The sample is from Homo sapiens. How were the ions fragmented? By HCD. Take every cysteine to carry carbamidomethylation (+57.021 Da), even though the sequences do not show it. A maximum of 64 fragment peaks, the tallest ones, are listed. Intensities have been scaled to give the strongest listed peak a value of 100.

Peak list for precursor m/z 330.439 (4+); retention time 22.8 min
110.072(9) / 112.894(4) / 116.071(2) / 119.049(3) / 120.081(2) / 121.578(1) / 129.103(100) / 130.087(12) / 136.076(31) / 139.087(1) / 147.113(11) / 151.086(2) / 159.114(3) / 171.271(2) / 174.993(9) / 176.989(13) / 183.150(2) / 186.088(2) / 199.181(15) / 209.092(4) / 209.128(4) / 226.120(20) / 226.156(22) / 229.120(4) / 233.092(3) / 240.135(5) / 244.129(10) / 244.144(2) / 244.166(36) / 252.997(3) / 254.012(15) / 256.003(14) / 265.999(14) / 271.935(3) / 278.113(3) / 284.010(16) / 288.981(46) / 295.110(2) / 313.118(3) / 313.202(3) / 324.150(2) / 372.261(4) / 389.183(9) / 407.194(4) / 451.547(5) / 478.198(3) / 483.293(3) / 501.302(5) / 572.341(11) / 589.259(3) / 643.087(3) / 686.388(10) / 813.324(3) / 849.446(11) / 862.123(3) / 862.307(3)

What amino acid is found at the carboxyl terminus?
Lysine, written K.

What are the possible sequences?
{"LLDKYNAEKPK": 0.99}

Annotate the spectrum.
  147.11 y1
  244.17 y2
  372.26 y3
  501.30 y4
  572.34 y5
  686.39 y6
  849.45 y7
  129.10 y1-H2O
  130.09 y1-NH3
  226.16 y2-H2O
  483.29 y4-H2O
  199.18 a2
  407.19 int DKY
  478.20 int YNAE
  136.08 Imm-Y

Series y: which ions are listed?
y1, y2, y3, y4, y5, y6 and y7.